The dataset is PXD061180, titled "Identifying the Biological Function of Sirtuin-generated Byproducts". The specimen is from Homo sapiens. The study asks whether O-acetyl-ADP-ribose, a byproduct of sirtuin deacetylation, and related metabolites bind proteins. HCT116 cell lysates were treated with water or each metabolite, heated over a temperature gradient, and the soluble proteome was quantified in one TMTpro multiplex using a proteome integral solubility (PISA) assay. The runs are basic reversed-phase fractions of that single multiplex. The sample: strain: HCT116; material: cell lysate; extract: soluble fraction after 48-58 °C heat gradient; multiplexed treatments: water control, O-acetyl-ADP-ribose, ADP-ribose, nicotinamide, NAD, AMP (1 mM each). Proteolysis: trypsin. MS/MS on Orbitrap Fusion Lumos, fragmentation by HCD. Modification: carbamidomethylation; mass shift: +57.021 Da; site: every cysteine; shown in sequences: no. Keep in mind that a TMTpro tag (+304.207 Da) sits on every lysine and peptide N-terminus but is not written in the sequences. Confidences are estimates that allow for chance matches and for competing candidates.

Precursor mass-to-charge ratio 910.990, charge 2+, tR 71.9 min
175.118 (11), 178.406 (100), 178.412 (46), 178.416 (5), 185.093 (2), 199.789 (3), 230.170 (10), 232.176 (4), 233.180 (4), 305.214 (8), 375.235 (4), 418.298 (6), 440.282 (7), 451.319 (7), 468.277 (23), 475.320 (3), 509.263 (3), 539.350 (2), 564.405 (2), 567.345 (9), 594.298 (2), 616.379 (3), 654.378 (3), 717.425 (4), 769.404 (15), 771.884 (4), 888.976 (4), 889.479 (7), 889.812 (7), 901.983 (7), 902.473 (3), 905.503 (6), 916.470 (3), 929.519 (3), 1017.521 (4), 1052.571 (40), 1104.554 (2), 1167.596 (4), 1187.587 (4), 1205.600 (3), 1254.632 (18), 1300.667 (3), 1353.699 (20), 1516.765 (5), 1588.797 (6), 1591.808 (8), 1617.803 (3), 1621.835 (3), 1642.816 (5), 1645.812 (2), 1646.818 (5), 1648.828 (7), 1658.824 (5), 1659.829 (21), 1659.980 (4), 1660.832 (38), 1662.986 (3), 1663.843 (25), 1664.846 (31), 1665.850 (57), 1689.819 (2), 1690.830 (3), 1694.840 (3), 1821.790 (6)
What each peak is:
175.118,y1 +R
375.235,y3 +SI
616.379,y5 +LQ
717.425,y6 +T
905.503,y8 +TS
1052.571,y9 +F
1167.596,y10 +D
1254.632,y11 +S
1353.699,y12 +V
468.277,b1 +Y
567.345,b2 +V
654.378,b3 +S
769.404,b4 +D
916.470,b5 +F
1017.521,b6 +T
1104.554,b7 +S
1205.600,b8 +T
1187.587,b8-18
1300.667,b9-18
440.282,a1
539.350,a2
901.983,parent-18^2+
902.473,parent-17^2+
305.214,whole tag
Peptide: YVSDFTSTLQSIR - 99%
Modified residues: only the fixed ones; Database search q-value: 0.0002; Source protein: Conserved oligomeric Golgi complex subunit 7 (COG7, P83436); Measured neutral mass: 1819.965 Da; Residues the ladder does not order: L9-Q10, S11-I12